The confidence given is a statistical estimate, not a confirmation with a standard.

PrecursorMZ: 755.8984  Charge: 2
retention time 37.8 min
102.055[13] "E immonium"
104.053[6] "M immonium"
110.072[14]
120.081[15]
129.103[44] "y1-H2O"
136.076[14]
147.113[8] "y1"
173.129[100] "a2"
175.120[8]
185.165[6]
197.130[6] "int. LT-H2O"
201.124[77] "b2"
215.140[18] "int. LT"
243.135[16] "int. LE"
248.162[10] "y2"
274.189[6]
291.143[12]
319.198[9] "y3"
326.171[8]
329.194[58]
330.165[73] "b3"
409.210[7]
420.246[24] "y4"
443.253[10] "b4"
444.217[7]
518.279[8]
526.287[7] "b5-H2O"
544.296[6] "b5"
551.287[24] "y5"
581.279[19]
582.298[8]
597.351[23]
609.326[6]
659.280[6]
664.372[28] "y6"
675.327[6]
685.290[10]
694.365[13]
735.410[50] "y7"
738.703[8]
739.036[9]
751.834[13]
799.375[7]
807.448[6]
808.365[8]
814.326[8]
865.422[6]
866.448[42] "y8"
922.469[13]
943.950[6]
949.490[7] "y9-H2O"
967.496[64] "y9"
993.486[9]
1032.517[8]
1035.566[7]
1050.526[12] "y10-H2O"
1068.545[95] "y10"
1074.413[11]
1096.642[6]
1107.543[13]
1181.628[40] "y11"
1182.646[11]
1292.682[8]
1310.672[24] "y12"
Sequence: SLELTTMALMTATK [0.99]
PTMs: none | Elemental formula: C64H115N15O22S2 | Precursor mass error: +2.6 ppm | Backbone bonds with an ion: 12 of 13 | Organism: Methanococcus maripaludis
Apparently also in the isolation window: YRSYDEMEKDGKILGTVIDILHDPGR, 4+, precursor 755.89. Ions: y1 175.12, y3 329.19, y5 581.28, y6 694.37, y7 807.45, y9 1035.57

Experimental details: Species in the dataset: Nitratidesulfovibrio vulgaris str. Hildenborough and Methanococcus maripaludis S2. Sample conditions: treatment: monoculture; material: whole cells; medium: CCMA medium, anaerobic, 37 °C; time: stationary phase. The sample was digested using trypsin. The spectra come from Orbitrap Exploris 480, and fragmentation was by HCD.